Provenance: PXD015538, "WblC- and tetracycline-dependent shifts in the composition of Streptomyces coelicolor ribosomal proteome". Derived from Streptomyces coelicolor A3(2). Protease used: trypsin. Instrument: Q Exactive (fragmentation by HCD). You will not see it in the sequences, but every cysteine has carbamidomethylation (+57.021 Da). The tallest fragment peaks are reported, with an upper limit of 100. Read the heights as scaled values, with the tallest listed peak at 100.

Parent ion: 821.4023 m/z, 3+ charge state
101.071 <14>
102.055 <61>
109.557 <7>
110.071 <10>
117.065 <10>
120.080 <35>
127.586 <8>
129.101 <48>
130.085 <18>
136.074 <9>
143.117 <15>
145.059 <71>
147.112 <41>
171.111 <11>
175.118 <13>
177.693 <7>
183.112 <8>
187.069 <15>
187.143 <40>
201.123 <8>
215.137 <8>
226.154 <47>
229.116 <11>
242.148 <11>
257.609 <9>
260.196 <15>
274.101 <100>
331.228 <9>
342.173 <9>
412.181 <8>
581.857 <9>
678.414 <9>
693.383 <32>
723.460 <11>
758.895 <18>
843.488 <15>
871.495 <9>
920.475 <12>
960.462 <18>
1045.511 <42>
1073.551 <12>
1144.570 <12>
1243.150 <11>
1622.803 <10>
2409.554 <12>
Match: SGEVGLSDSNPKFADDAELQAAIK
Est. probability: 90%
Modified residues: none
Elemental formula: C105H168N28O40
Theoretical neutral mass: 2461.1973 Da
Share of listed intensity explained: 74%
Bond coverage: 11 of 23
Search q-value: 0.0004
Taxon: Streptomyces coelicolor
Residues whose order the peaks leave open: S1-G2, G5-L6, S7-N10, P11-F13, A17-A21
Peak labels: immonium Q 101.071, immonium E 102.055, a2 117.065, immonium F 120.080, y1-H2O 129.101, y1-NH3 130.085, int GL-CO 143.117, b2 145.059, y1 147.112, int GL 171.111, int LS-H2O 183.112, int GE 187.069, int LS 201.123, int PK 226.154, int EV 229.116, int LQ 242.148, y2 260.196, b3 274.101, y3 331.228, b5-H2O 412.181, y14^2 758.895, y8 843.488, y18^2 960.462, y20^2 1045.511, y10 1073.551, y11 1144.570